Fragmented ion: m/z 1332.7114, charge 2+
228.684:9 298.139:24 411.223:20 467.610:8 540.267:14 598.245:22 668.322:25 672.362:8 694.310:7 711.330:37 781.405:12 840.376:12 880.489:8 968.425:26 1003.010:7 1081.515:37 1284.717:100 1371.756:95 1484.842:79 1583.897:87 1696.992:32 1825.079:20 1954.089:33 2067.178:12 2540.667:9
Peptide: NADPAELEQIVLSPAFILAAES(+27.99)LPK [35%]
Peaks accounted for: 298.139 is internal PAE, 411.223 is internal PAEL, 540.267 is internal PAELE, 598.245 is b6, 668.322 is internal PAELEQ, 672.362 is y6, 694.310 is b7-NH3, 711.330 is b7, 840.376 is b8, 968.425 is b9, 1081.515 is b10, 1284.717 is y12, 1371.756 is y13, 1484.842 is y14, 1583.897 is y15, 1696.992 is y16, 1825.079 is y17, 1954.089 is y18, 2067.178 is y19

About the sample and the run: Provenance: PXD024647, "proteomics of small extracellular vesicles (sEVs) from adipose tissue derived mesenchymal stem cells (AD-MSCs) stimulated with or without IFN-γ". Organism(s): Homo sapiens. Sample details: strain: adipose tissue-derived mesenchymal stem cells (passage 4); material: small extracellular vesicles from culture supernatant; treatment: none (control); medium: serum-free advanced DMEM with GlutaMAX; time: 48 h conditioning; extract: ultracentrifugation-enriched small extracellular vesicles, tryptic digest. Digestion: trypsin. Instrument of acquisition: Q Exactive HF.